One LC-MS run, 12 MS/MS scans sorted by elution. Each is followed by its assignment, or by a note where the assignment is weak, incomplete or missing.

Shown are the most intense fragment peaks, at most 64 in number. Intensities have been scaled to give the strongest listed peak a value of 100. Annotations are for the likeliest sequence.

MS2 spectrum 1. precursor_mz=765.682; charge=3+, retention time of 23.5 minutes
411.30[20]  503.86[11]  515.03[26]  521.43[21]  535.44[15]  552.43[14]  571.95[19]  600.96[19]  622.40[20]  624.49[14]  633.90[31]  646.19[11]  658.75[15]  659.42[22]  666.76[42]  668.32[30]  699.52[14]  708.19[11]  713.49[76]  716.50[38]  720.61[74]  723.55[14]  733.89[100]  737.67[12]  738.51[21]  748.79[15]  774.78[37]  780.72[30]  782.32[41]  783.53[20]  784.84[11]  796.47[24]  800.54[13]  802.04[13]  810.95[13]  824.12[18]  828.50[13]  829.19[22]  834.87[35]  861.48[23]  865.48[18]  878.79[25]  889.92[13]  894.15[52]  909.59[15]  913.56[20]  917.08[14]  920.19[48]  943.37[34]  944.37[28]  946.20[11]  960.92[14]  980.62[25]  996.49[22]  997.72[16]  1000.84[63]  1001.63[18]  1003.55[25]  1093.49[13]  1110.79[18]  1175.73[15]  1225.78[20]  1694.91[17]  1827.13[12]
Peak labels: 535.44 = y5+, 622.40 = y6+, 723.55 = y7+, 780.72 = y8+, 909.59 = y9+, 996.49 = y10+, 1110.79 = y11+, 1225.78 = y12+, 943.37 = y18++, 1000.84 = y19++, 713.49 = y20+++, 411.30 = b4+, 666.76 = b6+, 1003.55 = b20++
Candidates:
1. SAHDVRLPGHDNSEGTSASSDR, 98%
Mods: none; Share of listed intensity explained: 26%

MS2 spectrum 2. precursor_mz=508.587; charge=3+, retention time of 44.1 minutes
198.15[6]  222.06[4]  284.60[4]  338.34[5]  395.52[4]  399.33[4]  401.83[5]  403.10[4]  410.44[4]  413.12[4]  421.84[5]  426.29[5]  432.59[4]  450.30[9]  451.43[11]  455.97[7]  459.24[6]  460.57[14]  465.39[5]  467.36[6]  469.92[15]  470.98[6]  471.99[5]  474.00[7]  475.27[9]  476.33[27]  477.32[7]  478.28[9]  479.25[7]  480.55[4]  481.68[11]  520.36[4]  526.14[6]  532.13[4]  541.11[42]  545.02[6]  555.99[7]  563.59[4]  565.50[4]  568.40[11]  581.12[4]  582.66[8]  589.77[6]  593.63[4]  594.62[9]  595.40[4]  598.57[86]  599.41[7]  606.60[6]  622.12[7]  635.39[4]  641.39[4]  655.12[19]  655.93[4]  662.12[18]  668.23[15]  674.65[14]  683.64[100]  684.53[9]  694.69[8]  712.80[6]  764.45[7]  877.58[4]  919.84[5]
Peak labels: 467.36 = y3+, 568.40 = y4+, 541.11 = y9++, 598.57 = y10++, 655.12 = y11++, 683.64 = y12++, 469.92 = b10-H2O++
Candidates:
1. GTGIDGREGLTEYR, 95%
Mods: none; Share of listed intensity explained: 42%

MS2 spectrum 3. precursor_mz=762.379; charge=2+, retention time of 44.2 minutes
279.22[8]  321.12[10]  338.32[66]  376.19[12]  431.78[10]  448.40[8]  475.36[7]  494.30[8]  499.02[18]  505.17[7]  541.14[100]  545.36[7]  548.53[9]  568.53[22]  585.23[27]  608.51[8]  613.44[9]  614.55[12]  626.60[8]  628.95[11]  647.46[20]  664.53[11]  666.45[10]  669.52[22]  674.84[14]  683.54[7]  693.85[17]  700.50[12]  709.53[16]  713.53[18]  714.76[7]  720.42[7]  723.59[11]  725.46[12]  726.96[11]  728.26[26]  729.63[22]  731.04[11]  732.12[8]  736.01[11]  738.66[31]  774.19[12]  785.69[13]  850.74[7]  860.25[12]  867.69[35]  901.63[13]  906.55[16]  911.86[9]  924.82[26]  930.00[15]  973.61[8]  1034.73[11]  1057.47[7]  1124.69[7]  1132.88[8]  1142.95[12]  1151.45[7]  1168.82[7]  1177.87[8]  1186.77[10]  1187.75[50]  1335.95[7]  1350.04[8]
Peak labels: 338.32 = y2+, 568.53 = y4+, 738.66 = y6+, 867.69 = y7+, 541.14 = y9++, 683.54 = y12++, 1186.77 = b12+, 664.53 = y5-NH3+, 720.42 = y6-H2O+, 850.74 = y7-NH3+, 1177.87 = y10-H2O+, 1168.82 = b12-H2O+
Candidates:
1. GTGIDGREGLTEYR, 65%
2. something unlisted, 35%

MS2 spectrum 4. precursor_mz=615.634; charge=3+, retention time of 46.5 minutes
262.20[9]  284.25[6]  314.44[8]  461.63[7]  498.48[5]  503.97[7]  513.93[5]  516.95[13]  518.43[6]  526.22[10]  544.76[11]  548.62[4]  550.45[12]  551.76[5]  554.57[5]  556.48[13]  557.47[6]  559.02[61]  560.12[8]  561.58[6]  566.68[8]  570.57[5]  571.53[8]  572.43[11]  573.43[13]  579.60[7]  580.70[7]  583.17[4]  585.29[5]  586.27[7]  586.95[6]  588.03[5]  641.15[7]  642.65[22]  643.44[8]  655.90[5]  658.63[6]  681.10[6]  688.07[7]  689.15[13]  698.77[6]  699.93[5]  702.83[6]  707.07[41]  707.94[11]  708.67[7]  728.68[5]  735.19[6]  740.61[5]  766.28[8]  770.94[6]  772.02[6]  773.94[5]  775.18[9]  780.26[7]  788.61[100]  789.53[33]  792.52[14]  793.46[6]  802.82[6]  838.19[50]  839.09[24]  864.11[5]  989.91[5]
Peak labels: 262.20 = y2+, 556.48 = y9++, 642.65 = y11++, 707.07 = y12++, 788.61 = y13++, 526.22 = y13+++, 838.19 = y14++, 559.02 = y14+++, 792.52 = b14++
Candidates:
1. GIVYEGDVINHDRDSR, 90%
Mods: none; Share of listed intensity explained: 43%

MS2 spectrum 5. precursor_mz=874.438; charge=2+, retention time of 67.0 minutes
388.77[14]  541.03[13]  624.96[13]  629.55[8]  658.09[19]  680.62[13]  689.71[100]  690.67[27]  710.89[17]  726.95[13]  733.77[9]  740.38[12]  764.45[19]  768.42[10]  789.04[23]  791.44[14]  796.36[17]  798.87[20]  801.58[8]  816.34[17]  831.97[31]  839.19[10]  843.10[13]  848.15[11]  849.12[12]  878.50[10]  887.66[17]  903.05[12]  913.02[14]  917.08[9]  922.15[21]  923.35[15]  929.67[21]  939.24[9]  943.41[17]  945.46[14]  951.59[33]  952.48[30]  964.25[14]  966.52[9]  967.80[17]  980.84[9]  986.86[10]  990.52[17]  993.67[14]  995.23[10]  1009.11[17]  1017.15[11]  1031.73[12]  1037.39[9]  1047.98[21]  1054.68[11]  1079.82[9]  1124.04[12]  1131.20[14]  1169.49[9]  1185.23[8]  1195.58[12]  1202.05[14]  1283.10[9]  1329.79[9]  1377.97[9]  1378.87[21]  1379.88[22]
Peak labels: -
Candidates: unknown

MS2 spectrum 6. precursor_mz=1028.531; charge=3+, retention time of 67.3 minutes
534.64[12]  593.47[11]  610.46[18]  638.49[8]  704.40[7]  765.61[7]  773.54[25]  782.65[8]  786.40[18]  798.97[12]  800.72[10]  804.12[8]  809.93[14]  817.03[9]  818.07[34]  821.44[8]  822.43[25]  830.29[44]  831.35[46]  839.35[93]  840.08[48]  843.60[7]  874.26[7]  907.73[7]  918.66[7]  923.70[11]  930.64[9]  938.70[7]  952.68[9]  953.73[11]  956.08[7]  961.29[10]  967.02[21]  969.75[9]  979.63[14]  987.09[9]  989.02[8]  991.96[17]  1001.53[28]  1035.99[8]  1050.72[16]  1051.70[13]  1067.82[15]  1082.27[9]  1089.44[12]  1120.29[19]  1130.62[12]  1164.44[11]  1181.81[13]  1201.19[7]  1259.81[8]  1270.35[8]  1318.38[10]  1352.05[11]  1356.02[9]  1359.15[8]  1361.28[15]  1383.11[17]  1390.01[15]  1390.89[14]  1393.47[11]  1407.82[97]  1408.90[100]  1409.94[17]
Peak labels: 1181.81 = y11+, 1407.82 = y13+, 704.40 = y13++, 818.07 = y15++, 979.63 = y26+++, 839.35 = b14++, 1001.53 = b17++, 821.44 = b7-NH3+, 1408.90 = y13+ 13C
Candidates:
1. FRPAIRPNDQPRLDPEVRYVSTASNQG, 60%
2. something unlisted, 40%

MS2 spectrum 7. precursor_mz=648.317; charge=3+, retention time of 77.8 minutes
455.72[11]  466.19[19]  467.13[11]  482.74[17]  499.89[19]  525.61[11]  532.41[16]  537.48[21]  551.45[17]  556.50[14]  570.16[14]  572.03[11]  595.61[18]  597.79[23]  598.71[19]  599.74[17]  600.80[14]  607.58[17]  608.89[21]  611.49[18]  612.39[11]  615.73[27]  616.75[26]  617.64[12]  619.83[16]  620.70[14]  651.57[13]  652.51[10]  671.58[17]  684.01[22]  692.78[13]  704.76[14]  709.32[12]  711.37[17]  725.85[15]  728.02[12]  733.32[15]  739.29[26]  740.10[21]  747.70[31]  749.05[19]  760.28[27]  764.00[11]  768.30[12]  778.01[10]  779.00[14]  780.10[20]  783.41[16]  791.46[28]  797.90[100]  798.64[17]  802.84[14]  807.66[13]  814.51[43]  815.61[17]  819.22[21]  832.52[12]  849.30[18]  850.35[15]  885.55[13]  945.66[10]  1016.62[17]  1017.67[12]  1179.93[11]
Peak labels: 466.19 = y4+, 537.48 = y5+, 651.57 = y6+, 814.51 = y7+, 747.70 = y14++, 791.46 = y15++, 849.30 = y16++, 945.66 = b9+, 1016.62 = b10+, 768.30 = b15++, 499.89 = y9++ or b10-H2O++, 815.61 = y7+ 13C, 1017.67 = b10+ 13C
Candidates:
1. MDDSLRAGVAIYNAGAYR, 85%
2. something unlisted, 15%
Mods: none; Share of listed intensity explained: 22%

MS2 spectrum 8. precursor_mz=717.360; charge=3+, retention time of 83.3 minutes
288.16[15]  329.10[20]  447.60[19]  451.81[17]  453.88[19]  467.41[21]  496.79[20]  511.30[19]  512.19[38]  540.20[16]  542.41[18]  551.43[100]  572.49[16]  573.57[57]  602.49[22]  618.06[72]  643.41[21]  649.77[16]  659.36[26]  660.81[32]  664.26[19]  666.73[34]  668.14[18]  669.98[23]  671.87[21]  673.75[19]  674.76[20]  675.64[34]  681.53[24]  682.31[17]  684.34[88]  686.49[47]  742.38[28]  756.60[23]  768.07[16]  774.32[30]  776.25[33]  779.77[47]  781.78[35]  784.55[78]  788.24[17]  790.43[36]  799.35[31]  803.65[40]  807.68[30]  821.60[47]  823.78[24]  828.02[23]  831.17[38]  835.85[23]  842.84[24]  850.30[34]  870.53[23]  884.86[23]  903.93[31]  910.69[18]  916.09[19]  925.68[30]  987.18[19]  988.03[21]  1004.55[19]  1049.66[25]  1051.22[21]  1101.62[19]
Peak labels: 288.16 = y2+, 572.49 = y6+, 784.55 = y8+, 1004.55 = y10+, 1101.62 = y11+, 551.43 = y11++, 1049.66 = b9+, 573.57 = b10++, 602.49 = b11++, 903.93 = b17++
Candidates:
1. VYMREGAELPGYPDGVAGIR, 35%
2. something unlisted, 65%

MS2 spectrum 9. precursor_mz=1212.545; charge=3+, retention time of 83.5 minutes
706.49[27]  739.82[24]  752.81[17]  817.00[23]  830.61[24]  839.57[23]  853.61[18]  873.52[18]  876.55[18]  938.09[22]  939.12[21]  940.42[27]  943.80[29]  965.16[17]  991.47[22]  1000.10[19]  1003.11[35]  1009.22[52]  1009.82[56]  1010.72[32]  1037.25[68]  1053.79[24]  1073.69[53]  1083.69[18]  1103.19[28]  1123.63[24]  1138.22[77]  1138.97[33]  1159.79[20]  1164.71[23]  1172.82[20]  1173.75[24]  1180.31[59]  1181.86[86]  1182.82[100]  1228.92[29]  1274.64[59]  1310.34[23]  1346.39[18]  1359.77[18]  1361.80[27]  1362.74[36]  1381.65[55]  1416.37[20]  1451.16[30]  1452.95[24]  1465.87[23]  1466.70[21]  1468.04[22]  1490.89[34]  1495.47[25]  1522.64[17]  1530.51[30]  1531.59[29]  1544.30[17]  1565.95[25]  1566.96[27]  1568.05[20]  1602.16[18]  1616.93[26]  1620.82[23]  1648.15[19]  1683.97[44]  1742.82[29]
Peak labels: 706.49 = y7+, 876.55 = y9+, 991.47 = y10+, 1274.64 = y13+, 1361.80 = y14+, 1490.89 = y15+, 1359.77 = b13+, 817.00 = b16++, 1009.22 = b20++, 1073.69 = b21++, 1138.22 = b22++, 1181.86 = b23++, 1416.37 = b28++, 1465.87 = b29++, 1530.51 = b30++, 1565.95 = b31++, 1083.69 = b11-H2O+, 943.80 = b19-H2O++, 1000.10 = b20-H2O++, 1172.82 = b23-H2O++
Candidates:
1. ATVPGAKPLHEEESEGAAELEESPADDAVEAADETA, 90%
Mods: none; Share of listed intensity explained: 34%

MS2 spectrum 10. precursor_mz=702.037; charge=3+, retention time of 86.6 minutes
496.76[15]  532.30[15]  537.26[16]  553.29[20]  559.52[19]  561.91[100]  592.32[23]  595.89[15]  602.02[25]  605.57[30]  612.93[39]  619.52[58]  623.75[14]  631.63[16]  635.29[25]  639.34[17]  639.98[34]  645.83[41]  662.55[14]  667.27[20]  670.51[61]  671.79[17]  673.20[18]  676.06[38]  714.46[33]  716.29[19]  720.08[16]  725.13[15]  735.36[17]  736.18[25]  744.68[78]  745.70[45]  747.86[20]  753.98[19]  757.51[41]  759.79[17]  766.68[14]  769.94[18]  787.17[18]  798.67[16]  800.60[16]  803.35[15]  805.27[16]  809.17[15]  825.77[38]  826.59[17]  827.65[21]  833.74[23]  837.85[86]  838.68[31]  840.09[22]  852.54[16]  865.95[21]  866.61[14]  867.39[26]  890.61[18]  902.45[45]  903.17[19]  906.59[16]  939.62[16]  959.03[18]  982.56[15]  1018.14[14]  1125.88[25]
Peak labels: 561.91 = y9++, 619.52 = y10++, 676.06 = y11++, 744.68 = y12++, 837.85 = y13++, 902.45 = y14++, 867.39 = b7+, 982.56 = b8+, 809.17 = b13++, 866.61 = b14++
Candidates:
1. STLEWHLDHLVERDVVR, 85%
2. something unlisted, 15%
Mods: none; Share of listed intensity explained: 29%

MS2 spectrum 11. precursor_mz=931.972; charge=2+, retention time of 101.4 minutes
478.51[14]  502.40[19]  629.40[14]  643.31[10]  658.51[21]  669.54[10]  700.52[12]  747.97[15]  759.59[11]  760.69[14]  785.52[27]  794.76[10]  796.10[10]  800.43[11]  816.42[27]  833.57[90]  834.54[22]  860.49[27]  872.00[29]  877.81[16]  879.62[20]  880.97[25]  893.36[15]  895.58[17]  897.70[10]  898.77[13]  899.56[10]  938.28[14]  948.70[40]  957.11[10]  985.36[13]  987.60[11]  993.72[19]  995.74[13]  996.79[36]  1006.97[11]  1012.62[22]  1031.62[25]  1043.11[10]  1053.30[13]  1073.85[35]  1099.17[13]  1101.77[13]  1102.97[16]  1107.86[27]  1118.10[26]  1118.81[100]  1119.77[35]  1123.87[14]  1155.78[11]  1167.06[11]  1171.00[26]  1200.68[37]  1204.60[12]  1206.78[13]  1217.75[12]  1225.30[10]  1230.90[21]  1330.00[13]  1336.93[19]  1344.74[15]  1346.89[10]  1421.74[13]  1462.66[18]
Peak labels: 502.40 = y4+, 833.57 = y7+, 948.70 = y8+, 1118.81 = y10+, 1217.75 = y11+, 1346.89 = y12+, 794.76 = y14++, 816.42 = y7-NH3+, 1200.68 = y11-NH3+, 629.40 = b5-NH3+, 785.52 = b7-NH3+, 897.70 = b8-H2O+, 1012.62 = b9-H2O+, 1344.74 = b12-NH3+, 834.54 = y7+ 13C, 1119.77 = y10+ 13C
Candidates:
1. QFLQEVGLDPYAVNNR, 90%
Mods: none; Share of listed intensity explained: 38%

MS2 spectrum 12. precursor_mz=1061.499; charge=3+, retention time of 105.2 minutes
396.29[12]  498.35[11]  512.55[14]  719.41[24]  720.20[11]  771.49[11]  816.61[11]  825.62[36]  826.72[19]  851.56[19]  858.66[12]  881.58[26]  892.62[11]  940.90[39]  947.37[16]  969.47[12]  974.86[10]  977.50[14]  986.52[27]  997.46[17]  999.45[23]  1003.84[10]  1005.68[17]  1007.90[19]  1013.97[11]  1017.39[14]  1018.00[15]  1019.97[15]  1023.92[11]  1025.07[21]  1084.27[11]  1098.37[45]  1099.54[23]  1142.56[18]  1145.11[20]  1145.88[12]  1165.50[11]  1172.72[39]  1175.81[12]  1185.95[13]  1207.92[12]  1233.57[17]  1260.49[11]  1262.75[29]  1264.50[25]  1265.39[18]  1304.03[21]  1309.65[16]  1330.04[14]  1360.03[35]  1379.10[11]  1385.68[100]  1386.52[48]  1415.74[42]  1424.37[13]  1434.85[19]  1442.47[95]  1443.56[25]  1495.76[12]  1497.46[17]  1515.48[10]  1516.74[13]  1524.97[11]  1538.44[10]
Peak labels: 851.56 = y7+, 719.41 = y12++, 825.62 = y14++, 940.90 = y16++, 1098.37 = y18++, 1264.50 = y21++, 396.29 = b3-H2O+, 1516.74 = b12-NH3+, 1495.76 = b25-H2O++
Candidates:
1. HYILENAFWETEPDIQETDSQRAFSR, 60%
2. something unlisted, 40%

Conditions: The origin of the sample is Haloferax volcanii. Recorded for this sample: material: cytoplasmic extract, nickel affinity eluate; extract: His6-tag co-affinity isolation, tryptic digest. The peptides come from proteins digested with trypsin. Run on LTQ Orbitrap Velos, fragmented with CID. Fragment tolerance: 0.5 m/z.